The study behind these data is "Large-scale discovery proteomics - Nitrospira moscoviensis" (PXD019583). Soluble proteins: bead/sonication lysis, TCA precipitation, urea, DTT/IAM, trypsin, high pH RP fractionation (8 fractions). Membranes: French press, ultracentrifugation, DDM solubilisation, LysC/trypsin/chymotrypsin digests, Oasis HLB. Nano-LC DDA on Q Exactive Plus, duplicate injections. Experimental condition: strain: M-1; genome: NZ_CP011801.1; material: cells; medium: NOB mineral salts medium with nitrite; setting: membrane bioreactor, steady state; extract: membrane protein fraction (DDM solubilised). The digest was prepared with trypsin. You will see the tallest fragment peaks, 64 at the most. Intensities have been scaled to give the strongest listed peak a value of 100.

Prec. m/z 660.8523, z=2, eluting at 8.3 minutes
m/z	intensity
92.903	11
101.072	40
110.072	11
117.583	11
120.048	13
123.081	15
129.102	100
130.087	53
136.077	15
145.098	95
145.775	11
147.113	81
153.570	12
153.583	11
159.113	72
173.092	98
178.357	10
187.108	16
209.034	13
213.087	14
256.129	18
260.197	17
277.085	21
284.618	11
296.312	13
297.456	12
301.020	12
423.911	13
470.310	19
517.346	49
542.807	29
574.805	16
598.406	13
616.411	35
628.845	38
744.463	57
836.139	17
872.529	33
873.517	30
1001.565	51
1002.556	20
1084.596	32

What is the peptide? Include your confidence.
TAM(+15.99)EQQVRTLK
Match probability: 0.99

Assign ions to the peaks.
Imm-Q	101.07
y1-18	129.10
y1-17	130.09
a2	145.10
y1	147.11
b2	173.09
b3-64	256.13
y2	260.20
M(+15.99)E internal	277.09
VRTL internal	470.31
y4	517.35
y9-64^2	542.81
y9^2	574.81
y5-18	598.41
y5	616.41
y6	744.46
y7	872.53
y8	1001.57